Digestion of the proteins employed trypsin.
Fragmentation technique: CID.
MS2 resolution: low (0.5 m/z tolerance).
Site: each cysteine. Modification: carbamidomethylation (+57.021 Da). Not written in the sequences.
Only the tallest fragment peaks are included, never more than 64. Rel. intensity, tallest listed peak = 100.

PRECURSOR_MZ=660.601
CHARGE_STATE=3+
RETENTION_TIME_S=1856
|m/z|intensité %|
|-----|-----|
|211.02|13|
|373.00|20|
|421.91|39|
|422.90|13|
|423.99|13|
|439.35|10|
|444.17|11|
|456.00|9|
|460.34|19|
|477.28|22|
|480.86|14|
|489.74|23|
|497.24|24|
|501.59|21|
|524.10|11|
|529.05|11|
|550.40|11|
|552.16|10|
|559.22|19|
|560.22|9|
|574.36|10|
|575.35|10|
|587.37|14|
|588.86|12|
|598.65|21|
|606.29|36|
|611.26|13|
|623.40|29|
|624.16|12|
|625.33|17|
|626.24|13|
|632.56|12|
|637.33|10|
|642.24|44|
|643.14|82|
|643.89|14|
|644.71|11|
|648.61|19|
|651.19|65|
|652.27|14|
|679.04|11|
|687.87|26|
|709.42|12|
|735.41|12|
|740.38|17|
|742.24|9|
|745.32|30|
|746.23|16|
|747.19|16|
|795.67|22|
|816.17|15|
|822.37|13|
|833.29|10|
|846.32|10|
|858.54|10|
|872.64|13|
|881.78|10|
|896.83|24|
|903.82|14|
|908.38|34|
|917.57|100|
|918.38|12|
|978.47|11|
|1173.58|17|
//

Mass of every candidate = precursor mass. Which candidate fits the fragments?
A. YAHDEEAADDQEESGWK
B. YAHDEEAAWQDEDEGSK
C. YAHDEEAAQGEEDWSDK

Option A: YAHDEEAADDQEESGWK. The counts of b and y ions that match are 17 for A, 8 for B and 7 for C.

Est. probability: 99%
Annotation: 444.17 b8++; 477.28 y4+; 489.74 y8++; 501.59 b9++; 550.40 b10-H2O++; 559.22 b10++; 606.29 y5+; 623.40 b11++; 687.87 b12++; 735.41 y6+; 745.32 b6+; 746.23 b6+ isotope; 747.19 y13++; 908.38 b16-H2O++ or y16++; 917.57 b16++; 978.47 y8+